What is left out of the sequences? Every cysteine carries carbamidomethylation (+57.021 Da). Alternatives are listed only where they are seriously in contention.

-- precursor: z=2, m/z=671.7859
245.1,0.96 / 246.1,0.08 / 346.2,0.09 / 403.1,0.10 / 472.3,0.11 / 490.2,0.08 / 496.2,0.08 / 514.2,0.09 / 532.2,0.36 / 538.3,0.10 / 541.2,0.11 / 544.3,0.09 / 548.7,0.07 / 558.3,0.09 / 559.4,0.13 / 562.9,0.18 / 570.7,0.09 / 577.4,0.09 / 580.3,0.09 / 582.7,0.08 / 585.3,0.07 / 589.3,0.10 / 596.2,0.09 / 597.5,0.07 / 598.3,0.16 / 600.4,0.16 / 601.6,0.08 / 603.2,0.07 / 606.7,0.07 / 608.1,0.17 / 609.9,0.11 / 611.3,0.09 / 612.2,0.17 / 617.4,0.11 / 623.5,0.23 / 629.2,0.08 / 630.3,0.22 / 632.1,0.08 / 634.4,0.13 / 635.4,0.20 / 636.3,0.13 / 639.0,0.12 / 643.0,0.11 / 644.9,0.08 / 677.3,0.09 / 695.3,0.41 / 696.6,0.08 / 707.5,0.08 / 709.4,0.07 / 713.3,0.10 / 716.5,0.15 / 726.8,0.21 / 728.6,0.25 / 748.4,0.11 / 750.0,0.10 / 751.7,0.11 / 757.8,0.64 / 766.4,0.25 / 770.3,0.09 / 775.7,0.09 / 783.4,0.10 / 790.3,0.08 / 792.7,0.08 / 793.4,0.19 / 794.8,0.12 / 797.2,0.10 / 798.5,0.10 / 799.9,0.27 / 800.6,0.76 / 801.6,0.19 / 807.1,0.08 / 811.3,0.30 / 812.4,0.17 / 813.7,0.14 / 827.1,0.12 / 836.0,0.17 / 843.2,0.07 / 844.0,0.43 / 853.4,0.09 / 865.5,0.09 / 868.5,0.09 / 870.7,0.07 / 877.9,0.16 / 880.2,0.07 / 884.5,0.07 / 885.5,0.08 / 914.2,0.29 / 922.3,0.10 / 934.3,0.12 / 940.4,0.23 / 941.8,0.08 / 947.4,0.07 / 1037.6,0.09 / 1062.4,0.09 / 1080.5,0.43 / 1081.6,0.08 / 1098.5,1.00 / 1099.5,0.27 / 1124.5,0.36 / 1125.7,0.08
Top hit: SISSDSAYEGTPE [0.99]
Modifications: none | Calculated mass: 1341.5572 Da | Explained intensity: 33% | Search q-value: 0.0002 | Species: Schizosaccharomyces pombe
Marked peaks: y2 at 245.1 | y3 at 346.2 | y4 at 403.1 | b5-H2O at 472.3 | b5 at 490.2 | y5-H2O at 514.2 | y5 at 532.2 | b7-H2O at 630.3 | y6-H2O at 677.3 | y6 at 695.3 | y7 at 766.4 | b8 at 811.3 | b8 13C at 812.4 | y8 at 853.4 | b9-H2O at 922.3 | b9 at 940.4 | b11-H2O at 1080.5 | b11-H2O 13C at 1081.6 | b11 at 1098.5 | b11 13C at 1099.5

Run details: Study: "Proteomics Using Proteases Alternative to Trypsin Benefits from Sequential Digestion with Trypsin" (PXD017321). Material from Schizosaccharomyces pombe OY26 was analysed. The sample: strain: oy26; material: whole cell lysate; extract: in-gel digest with GluC. The digesting enzyme was Glu-C. The fragmentation method was CID, and the measurements were made on LTQ Orbitrap Elite. Expect fragment mass errors of up to 0.5 m/z.